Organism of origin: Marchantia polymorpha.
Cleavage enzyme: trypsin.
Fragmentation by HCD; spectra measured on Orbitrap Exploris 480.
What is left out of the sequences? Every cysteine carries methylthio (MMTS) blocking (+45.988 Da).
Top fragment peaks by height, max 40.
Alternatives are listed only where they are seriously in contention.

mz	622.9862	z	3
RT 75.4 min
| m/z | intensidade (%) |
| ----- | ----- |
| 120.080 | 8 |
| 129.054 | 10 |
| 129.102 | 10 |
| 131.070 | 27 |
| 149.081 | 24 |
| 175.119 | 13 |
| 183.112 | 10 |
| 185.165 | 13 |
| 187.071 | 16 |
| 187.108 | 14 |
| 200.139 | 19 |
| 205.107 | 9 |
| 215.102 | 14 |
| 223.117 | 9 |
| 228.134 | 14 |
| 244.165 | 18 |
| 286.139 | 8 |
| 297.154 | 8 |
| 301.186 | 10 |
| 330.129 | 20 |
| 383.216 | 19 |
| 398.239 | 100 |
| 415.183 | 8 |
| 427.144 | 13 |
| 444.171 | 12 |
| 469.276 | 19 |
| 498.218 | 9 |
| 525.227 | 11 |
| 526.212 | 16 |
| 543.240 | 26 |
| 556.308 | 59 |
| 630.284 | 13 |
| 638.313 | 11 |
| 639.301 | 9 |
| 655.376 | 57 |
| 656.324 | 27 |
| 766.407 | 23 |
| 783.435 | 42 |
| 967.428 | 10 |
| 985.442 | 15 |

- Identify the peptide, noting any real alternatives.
  QEGEVIVDDVQVSAPGPK
Match probability: 0.99

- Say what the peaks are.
  129.10 [y1-H2O] | 187.07 [internal EG] | 187.11 [internal VS] | 200.14 [internal VQ-CO] | 215.10 [internal VD] | 228.13 [internal VQ] | 244.17 [y2] | 286.14 [internal GEV] | 301.19 [y3] | 330.13 [internal VDD] | 383.22 [y8-H2O^2] | 398.24 [y4] | 415.18 [internal EGEV] | 427.14 [b4-NH3] | 444.17 [b4] | 469.28 [y5] | 525.23 [b5-H2O] | 526.21 [b5-NH3] | 543.24 [b5] | 556.31 [y6] | 638.31 [b6-H2O] | 639.30 [b6-NH3] | 655.38 [y7] | 656.32 [b6] | 766.41 [y8-NH3] | 783.44 [y8] | 967.43 [b9-H2O] | 985.44 [b9]

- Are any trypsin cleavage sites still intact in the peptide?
  No.

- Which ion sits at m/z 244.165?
  Ion: y2. m/z: 244.165. Corresponds to the last 2 residues (PK), charge 1+.

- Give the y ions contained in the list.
  y2, y3, y4, y5, y6, y7 and y8.